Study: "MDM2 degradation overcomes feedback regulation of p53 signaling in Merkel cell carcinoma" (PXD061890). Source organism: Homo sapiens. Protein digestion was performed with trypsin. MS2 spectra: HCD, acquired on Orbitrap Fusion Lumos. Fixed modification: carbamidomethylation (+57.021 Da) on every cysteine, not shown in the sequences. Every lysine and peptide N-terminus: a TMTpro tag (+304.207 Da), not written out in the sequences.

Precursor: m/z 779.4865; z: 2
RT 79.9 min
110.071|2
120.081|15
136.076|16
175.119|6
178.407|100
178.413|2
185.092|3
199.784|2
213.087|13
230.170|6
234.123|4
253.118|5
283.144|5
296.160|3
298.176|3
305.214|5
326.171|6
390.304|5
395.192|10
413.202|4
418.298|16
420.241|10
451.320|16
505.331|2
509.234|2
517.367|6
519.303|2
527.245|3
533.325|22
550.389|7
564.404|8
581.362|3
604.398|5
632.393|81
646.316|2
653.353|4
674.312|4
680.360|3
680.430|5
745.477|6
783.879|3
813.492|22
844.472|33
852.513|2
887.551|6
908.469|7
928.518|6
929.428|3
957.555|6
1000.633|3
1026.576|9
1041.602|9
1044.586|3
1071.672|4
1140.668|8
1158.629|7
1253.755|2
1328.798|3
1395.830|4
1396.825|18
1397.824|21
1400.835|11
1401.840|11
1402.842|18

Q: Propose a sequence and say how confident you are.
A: LVLDAALALQAR
Est. probability: 99%

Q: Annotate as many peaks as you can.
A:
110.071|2 ?
120.081|15 ?
136.076|16 ?
175.119|6 y(1)
178.407|100 ?
178.413|2 ?
185.092|3 ?
199.784|2 ?
213.087|13 ?
230.170|6 ?
234.123|4 ?
253.118|5 ?
283.144|5 ?
296.160|3 ?
298.176|3 ?
305.214|5 cleaved tag
326.171|6 ?
390.304|5 a(1)
395.192|10 ?
413.202|4 ?
418.298|16 b(1)
420.241|10 ?
451.320|16 ?
505.331|2 ?
509.234|2 ?
517.367|6 b(2)
519.303|2 ?
527.245|3 ?
533.325|22 ?
550.389|7 ?
564.404|8 ?
581.362|3 ?
604.398|5 ?
632.393|81 ?
646.316|2 ?
653.353|4 ?
674.312|4 ?
680.360|3 ?
680.430|5 ?
745.477|6 b(4)
783.879|3 ?
813.492|22 y(8)
844.472|33 ?
852.513|2 ?
887.551|6 b(6)
908.469|7 ?
928.518|6 y(9)
929.428|3 ?
957.555|6 ?
1000.633|3 b(7)
1026.576|9 ?
1041.602|9 y(10)
1044.586|3 ?
1071.672|4 b(8)
1140.668|8 y(11)
1158.629|7 ?
1253.755|2 ?
1328.798|3 ?
1395.830|4 ?
1396.825|18 ?
1397.824|21 ?
1400.835|11 ?
1401.840|11 ?
1402.842|18 ?

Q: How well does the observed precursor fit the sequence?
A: Theory gives m/z 779.4860; the error is then +0.6 ppm.

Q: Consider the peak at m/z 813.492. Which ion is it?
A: The ion y(8) gives the peak at m/z 813.492; it corresponds to the last 8 residues (AALALQAR), charge 1+.